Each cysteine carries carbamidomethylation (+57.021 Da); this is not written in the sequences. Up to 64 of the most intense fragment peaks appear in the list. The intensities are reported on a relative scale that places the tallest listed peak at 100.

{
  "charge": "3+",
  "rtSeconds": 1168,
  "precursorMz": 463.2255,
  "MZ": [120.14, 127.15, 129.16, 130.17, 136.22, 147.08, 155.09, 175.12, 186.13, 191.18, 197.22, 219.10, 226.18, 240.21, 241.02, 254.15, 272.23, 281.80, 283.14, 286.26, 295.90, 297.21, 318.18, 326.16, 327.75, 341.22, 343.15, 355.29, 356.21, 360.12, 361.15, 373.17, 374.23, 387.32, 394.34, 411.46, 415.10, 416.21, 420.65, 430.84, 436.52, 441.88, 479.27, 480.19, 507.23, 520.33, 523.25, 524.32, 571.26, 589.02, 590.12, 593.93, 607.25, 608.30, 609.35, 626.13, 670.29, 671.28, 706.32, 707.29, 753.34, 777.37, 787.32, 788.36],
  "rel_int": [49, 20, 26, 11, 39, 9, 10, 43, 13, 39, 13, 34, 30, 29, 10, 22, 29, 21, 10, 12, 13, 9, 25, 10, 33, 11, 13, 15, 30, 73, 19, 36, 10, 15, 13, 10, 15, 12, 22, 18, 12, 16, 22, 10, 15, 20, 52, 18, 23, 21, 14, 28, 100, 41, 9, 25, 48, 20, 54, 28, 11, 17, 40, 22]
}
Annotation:
120.14,imm. F
136.22,imm. Y
175.12,y1
286.26,b5++
343.15,b3-H2O or y3-NH3
360.12,y3
523.25,y4
524.32,y4 iso1
571.26,b5
607.25,b10++
670.29,y5
671.28,y5 iso1
Top candidate: M(+15.99)GRPLM(+15.99)FYGQR (secure)
Molecular formula: C60H94N18O16S2; Theoretical neutral mass: 1386.6537 Da; Error: +0.7 ppm; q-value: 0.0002; Source protein: Hydrogenase-1 small chain (hyaA, P69739); Protein positions: 220-230; Neutral mass: 1386.655 Da; Residues the ladder does not order: M1-L5, G9-Q10

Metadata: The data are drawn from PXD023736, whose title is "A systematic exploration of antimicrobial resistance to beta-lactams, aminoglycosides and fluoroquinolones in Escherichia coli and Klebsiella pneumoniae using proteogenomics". Organism of origin: Escherichia coli. Sample details: material: cell pellet; medium: Mueller-Hinton II broth; time: overnight culture. Proteins were proteolysed with trypsin. Acquisition details: instrument Orbitrap Fusion Lumos, fragmentation HCD. Fragment masses are of low resolution, good to about 0.5 m/z.